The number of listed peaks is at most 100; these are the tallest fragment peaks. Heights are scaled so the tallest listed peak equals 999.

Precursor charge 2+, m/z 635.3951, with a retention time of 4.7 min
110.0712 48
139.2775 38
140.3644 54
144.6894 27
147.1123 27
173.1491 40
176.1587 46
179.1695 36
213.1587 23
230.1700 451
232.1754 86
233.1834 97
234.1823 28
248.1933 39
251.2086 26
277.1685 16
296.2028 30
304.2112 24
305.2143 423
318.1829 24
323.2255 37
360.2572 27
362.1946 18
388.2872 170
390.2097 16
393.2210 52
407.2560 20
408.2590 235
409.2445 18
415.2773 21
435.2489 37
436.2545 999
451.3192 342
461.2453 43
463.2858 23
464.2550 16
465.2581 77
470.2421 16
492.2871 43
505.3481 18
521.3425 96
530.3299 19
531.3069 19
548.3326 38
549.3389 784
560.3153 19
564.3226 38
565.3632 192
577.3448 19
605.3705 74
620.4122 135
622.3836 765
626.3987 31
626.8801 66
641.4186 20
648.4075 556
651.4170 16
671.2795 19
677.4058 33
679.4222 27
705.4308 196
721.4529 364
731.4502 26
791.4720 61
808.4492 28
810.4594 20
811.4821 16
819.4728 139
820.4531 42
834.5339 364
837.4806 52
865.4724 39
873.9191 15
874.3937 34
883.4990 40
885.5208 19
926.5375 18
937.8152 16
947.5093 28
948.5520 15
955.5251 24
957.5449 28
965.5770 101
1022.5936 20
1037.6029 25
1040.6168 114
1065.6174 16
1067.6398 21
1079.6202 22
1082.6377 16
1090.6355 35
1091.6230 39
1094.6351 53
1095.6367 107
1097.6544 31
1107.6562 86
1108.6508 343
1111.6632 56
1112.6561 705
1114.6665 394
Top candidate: [TMTpro]-MAGIAAK[TMTpro]
Posterior probability: 80%
Measured neutral mass: 1268.776 Da
Labelled peaks: 305.2143 intact tag; 408.2590 a1; 436.2545 b1; 451.3192 y1; 564.3226 b3; 626.3987 parent-H2O 2+; 626.8801 parent-NH3 2+; 677.4058 b4; 791.4720 a6; 819.4728 b6; 834.5339 y6

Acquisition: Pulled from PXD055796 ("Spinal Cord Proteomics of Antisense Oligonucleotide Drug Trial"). This one is from Homo sapiens. Experimental condition: run type: fraction series; material: spinal cord tissue; extract: high-pH reversed-phase peptide fraction; fraction: 28. The protein sample was treated with trypsin for digestion. The instrument in this experiment was Orbitrap Astral; ions were fragmented by HCD.